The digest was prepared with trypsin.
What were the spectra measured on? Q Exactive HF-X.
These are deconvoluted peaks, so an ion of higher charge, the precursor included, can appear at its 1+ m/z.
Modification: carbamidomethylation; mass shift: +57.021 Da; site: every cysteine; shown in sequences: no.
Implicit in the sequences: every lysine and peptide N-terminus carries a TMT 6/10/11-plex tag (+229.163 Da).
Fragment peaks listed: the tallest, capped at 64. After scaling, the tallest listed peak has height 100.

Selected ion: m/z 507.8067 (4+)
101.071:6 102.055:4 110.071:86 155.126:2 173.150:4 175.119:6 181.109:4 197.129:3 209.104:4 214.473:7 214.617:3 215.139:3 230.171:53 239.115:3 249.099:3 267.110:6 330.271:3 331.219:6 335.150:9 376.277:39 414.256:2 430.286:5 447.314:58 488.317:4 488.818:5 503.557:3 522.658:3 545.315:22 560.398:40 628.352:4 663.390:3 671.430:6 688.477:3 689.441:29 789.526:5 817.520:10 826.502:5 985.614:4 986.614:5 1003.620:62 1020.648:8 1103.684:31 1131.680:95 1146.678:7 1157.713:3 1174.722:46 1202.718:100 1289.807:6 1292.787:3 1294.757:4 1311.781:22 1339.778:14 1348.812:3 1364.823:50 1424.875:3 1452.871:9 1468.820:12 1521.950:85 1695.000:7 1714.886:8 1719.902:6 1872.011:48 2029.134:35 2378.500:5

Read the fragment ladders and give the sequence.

A precursor at m/z 507.8067 with charge 4+ means a neutral mass of 2027.198 Da.

From the C-terminus, the y series, with water plus one proton (19.018) as its origin:
y1 376.277: +357.259 = K(+229.16)
y2 447.314: +71.037 = A
y3 560.398: +113.084 = L/I
y4 689.441: +129.043 = E
y5 826.502: +137.061 = H
Difference between MH+ and the last y ion: 1201.70 = an unread stretch

b fragments, read from the N-terminus, starting with one proton (1.007):
b1 331.219: +330.212 = T with the terminal +229.16
b2 430.286: +99.067 = V
b3 545.315: +115.029 = D
b5 1003.620: +458.305 = perhaps K(+229.16) + T (order unknown)
b6 1131.680: +128.060 = Q
b7 1202.718: +71.038 = A
b8 1339.778: +137.060 = H
b9 1468.820: +129.042 = E
Interval from the last b ion to the full peptide (MH+ less H2O): 541.37 = an unread stretch

From these steps alone: TVD[gap 458.305]QAHELAK. Each L may be isoleucine.

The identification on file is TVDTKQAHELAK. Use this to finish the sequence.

TK[+229.1629] weighs 458.306, for the gap of 458.305.
The whole peptide comes to 2027.198 Da, against 2027.198 measured.

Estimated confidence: 0.99
Matched peaks: 1202.718 b7; 1131.680 b6; 110.071 imm(H); 1003.620 b5; 447.314 y2; 230.171 tag ion; 1174.722 a7; 560.398 y3; 376.277 y1; 1103.684 a6; 689.441 y4; 1311.781 a8; 545.315 b3; 1339.778 b8; 1468.820 b9; 101.071 imm(Q); 331.219 b1; 267.110 int HE; 671.430 y4-H2O; 826.502 y5; 986.614 b5-H2O 13C; 430.286 b2; 181.109 int AH-CO; 209.104 int AH; 985.614 b5-H2O; 628.352 b4-H2O; 102.055 imm(E); 249.099 int HE-H2O; 239.115 int HE-CO